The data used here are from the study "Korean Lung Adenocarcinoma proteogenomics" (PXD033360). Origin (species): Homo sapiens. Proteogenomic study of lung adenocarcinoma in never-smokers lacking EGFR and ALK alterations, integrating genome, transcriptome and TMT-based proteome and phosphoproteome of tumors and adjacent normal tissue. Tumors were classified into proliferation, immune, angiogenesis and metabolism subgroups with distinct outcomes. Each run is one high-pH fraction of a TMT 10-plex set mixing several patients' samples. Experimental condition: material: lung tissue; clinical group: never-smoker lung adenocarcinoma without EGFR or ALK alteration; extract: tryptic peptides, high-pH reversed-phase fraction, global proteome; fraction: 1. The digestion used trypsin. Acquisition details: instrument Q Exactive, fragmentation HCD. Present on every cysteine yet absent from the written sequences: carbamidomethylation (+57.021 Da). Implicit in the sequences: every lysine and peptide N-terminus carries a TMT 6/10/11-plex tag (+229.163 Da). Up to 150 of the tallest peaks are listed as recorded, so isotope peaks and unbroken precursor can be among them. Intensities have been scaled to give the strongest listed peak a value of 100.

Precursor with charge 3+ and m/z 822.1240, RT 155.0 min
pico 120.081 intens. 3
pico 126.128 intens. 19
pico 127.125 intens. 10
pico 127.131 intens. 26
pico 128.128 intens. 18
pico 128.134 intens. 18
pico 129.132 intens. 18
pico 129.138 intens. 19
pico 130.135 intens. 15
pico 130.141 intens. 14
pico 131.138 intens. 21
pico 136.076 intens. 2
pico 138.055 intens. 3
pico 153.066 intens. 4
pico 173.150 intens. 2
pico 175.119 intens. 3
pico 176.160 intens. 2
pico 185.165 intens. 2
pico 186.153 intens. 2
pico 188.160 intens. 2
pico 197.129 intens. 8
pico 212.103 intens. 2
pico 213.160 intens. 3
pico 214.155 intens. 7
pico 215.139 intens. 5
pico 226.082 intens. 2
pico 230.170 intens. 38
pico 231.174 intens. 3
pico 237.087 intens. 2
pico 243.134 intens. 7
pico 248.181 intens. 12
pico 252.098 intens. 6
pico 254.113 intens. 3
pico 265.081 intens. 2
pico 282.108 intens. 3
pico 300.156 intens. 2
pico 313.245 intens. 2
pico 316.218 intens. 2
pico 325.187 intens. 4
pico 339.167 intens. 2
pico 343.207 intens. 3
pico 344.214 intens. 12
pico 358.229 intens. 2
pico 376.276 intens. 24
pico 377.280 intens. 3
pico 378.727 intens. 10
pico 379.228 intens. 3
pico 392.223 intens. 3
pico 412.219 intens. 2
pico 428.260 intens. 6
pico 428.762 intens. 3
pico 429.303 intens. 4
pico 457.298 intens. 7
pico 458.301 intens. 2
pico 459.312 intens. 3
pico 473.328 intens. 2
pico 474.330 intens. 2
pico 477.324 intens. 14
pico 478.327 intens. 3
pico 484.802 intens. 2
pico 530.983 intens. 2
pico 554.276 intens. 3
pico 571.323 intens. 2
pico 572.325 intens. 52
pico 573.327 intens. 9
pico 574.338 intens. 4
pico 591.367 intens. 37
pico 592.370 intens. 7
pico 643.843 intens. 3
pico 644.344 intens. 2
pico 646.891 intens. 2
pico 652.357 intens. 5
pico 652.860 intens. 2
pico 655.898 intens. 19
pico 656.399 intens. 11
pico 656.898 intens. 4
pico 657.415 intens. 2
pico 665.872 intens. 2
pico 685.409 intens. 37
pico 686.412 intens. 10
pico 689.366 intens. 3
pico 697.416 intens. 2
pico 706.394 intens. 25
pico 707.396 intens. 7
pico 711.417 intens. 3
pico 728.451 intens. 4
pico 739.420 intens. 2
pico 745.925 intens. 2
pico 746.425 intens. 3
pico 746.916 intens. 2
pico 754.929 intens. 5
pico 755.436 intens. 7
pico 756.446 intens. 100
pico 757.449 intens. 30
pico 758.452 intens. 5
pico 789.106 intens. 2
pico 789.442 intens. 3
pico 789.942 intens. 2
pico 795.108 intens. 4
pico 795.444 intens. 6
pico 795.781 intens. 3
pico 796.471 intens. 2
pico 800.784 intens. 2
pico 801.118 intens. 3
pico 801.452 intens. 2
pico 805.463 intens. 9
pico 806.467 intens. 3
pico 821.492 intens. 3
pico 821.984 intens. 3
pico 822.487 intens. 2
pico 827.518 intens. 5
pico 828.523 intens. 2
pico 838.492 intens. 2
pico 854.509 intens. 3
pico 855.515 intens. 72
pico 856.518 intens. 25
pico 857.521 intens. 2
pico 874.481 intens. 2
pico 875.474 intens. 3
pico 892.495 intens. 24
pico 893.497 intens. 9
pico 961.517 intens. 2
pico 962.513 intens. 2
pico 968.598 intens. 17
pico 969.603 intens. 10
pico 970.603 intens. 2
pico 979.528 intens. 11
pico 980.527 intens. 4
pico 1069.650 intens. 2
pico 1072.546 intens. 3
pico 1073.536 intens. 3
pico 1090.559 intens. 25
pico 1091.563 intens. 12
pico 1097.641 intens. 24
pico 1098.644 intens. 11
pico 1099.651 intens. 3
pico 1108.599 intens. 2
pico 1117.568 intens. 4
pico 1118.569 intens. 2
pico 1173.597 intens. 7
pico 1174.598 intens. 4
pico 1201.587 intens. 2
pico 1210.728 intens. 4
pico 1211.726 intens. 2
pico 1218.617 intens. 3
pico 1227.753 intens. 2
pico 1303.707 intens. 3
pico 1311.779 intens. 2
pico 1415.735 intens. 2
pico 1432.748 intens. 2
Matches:
1. NLDLAVLELM[Oxidation]QSSVDNTK (90%)
Modifications: oxidation on M10; Backbone bonds with an ion: 16 of 17; Protein: DNA-dependent protein kinase catalytic subunit (PRKDC, P78527); Observed mass: 2463.350 Da
Peak assignments: 126.128 [tag reporter]; 127.125 [tag reporter]; 127.131 [tag reporter]; 128.128 [tag reporter]; 128.134 [tag reporter]; 129.132 [tag reporter]; 129.138 [tag reporter]; 130.135 [tag reporter]; 130.141 [tag reporter]; 131.138 [tag reporter]; 185.165 [VL-CO internal]; 213.160 [VL internal]; 215.139 [LE-CO internal]; 230.170 [tag ion]; 231.174 [tag ion iso1]; 243.134 [LE internal]; 300.156 [DLA internal]; 316.218 [a1]; 344.214 [b1]; 376.276 [y1]; 377.280 [y1 iso1]; 429.303 [a2]; 457.298 [b2]; 458.301 [b2 iso1]; 459.312 [y2-H2O]; 477.324 [y2]; 478.327 [y2 iso1]; 572.325 [b3]; 573.327 [b3 iso1]; 574.338 [y3-NH3]; 591.367 [y3]; 592.370 [y3 iso1]; 657.415 [a4]; 685.409 [b4]; 686.412 [b4 iso1]; 689.366 [y4-NH3]; 706.394 [y4]; 707.396 [y4 iso1]; 728.451 [a5]; 739.420 [b5-NH3]; 756.446 [b5]; 757.449 [b5 iso1]; 758.452 [b5 iso2]; 800.784 [p-CH4SO^3]; 801.118 [p-CH4SO^3 iso1]; 801.452 [p-CH4SO^3 iso2]; 805.463 [y5]; 806.467 [y5 iso1]; 827.518 [a6]; 828.523 [a6 iso1]; 838.492 [b6-NH3]; 855.515 [b6]; 856.518 [b6 iso1]; 857.521 [b6 iso2]; 874.481 [y6-H2O]; 875.474 [y6-NH3]; 892.495 [y6]; 893.497 [y6 iso1]; 961.517 [y7-H2O]; 968.598 [b7]; 969.603 [b7 iso1]; 970.603 [b7 iso2]; 979.528 [y7]; 980.527 [y7 iso1]; 1069.650 [a8]; 1090.559 [y8-NH3]; 1091.563 [y8-NH3 iso1]; 1097.641 [b8]; 1098.644 [b8 iso1]; 1099.651 [b8 iso2]; 1210.728 [b9]; 1211.726 [b9 iso1]; 1303.707 [y10-CH4SO]; 1432.748 [y11-CH4SO]